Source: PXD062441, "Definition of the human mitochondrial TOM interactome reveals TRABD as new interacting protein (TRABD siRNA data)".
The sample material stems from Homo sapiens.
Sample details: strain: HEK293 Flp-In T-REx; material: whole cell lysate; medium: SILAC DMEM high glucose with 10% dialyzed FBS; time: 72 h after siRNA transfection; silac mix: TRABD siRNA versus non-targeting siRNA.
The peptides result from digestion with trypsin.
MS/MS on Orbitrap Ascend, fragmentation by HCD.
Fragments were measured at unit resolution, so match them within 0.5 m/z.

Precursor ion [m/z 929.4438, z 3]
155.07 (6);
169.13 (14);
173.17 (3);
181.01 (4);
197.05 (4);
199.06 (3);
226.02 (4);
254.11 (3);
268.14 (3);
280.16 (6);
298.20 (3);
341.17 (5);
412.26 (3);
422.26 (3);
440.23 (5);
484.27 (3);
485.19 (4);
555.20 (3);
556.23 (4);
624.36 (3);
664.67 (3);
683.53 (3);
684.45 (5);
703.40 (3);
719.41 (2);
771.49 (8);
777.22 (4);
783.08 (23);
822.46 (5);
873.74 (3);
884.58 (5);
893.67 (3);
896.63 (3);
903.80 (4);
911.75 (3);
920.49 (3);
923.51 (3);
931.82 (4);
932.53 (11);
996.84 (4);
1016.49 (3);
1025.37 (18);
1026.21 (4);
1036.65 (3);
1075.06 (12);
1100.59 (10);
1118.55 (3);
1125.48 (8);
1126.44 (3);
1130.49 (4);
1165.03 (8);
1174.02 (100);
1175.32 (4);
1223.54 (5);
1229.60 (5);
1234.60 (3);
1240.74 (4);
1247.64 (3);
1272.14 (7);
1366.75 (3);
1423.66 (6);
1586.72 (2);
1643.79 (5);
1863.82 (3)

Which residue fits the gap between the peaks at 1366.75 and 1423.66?
The gap comes to 56.91. The residue that fits is glycine (G), residue mass 57.02.

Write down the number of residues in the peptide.
Number of residues: 28.

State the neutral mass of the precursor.
Result 2785.310 Da; calc: (m/z − 1.00728) × 3.

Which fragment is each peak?
ion	m/z
y5	485.19
y6	556.23
y7	684.45
y8	771.49
y9	884.58
y11	1100.59
y12	1229.60
y13	1366.75
y14	1423.66
y15	1586.72
y16	1643.79
y16^2	822.46
y18	1863.82
y18^2	932.53
y20^2	1025.37
y21^2	1075.06
y23^2	1174.02
y23^3	783.08
y24^2	1223.54
y25^2	1272.14
b2	173.17
b4	341.17
b5	440.23
b10	923.51
y14-H2O^2	703.40
y20-H2O^2	1016.49
y23-H2O^2	1165.03
b2-H2O	155.07
b5-H2O	422.26
b8-H2O	719.41
a5	412.26
y22^2 or b12-H2O	1125.48

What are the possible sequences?
ATAPVPTVGEGYGYGHESELSQASAAAR[Label:13C(6)15N(4)] - almost certain

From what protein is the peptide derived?
RNA-binding protein 4 (RBM4, Q9BWF3), residues 314 to 341.

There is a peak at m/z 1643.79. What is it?
The ion y16 accounts for m/z 1643.79: the last 16 residues (GYGHESELSQASAAAR), charge 1+.

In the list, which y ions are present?
y5, y6, y7, y8, y9, y11, y12, y13, y14, y15, y16, y18, y20, y21, y23, y24 and y25.

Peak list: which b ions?
b2, b4, b5 and b10.